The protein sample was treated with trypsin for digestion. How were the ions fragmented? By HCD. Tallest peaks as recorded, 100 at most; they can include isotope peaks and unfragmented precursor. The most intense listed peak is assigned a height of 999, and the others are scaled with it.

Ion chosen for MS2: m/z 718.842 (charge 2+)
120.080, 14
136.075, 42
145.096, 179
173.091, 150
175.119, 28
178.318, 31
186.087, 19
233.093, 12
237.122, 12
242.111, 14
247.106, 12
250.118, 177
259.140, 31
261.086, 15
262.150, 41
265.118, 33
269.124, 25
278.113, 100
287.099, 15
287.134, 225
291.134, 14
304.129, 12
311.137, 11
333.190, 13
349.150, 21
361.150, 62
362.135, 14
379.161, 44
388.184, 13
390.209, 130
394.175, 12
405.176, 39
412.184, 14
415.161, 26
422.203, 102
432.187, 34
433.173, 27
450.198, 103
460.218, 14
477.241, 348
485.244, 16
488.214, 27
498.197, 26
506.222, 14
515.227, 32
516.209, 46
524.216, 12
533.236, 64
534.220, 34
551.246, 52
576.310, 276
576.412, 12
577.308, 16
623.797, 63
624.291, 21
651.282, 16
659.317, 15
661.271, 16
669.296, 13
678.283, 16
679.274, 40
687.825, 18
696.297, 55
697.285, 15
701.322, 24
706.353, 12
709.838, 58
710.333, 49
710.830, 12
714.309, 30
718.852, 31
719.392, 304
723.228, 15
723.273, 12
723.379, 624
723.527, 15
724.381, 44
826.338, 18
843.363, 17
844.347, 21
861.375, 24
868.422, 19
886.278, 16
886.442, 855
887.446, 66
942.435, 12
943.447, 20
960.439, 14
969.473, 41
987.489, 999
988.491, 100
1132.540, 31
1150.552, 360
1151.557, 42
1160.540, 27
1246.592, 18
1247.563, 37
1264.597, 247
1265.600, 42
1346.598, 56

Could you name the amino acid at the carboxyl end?
R (arginine).

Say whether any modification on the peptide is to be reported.
No modification to report.

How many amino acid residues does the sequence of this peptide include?
Its length is 13 residues.

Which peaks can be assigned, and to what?
120.080: immonium F | 136.075: immonium Y | 145.096: a2+ | 173.091: b2+ | 175.119: y1+ | 186.087: AN internal | 237.122: YT-CO internal | 247.106: YT-H2O internal | 250.118: NY-CO internal | 259.140: a3+ | 262.150: y2+ | 265.118: YT internal | 269.124: b3-H2O+ | 278.113: NY internal | 287.134: b3+ | 311.137: YF internal | 333.190: y3+ | 349.150: ANY internal | 361.150: NYT-H2O internal | 379.161: NYT internal | 390.209: y4+ | 394.175: TYF-H2O internal | 412.184: TYF internal | 422.203: a4+ | 432.187: b4-H2O+ | 433.173: b4-NH3+ | 450.198: b4+ | 460.218: y5-NH3+ | 477.241: y5+ | 485.244: y9-H2O++ | 533.236: b5-H2O+ | 534.220: b5-NH3+ | 551.246: b5+ | 576.310: y6+ | 577.308: y6+ isotope | 623.797: y11-H2O++ | 624.291: y11-NH3++ | 659.317: y12-H2O++ | 696.297: b6-H2O+ | 697.285: b6-NH3+ | 706.353: y7-NH3+ | 709.838: precursor-H2O++ | 710.333: precursor-H2O++ isotope | 710.830: precursor-H2O++ 2nd isotope | 714.309: b6+ | 723.379: y7+ | 724.381: y7+ isotope | 843.363: b7-H2O+ | 844.347: b7-NH3+ | 861.375: b7+ | 868.422: y8-H2O+ | 886.442: y8+ | 887.446: y8+ isotope | 942.435: b8-H2O+ | 960.439: b8+ | 969.473: y9-H2O+ | 987.489: y9+ | 988.491: y9+ isotope | 1132.540: y10-H2O+ | 1150.552: y10+ | 1151.557: y10+ isotope | 1246.592: y11-H2O+ | 1247.563: y11-NH3+ | 1264.597: y11+ | 1265.600: y11+ isotope

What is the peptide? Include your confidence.
TANYTYFVSGASR
Match probability: 99%

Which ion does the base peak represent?
Identity of m/z 987.489: y9+ - the last 9 residues (TYFVSGASR), charge 1+.

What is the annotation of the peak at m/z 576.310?
The ion y6+ accounts for m/z 576.310: the last 6 residues (VSGASR), charge 1+.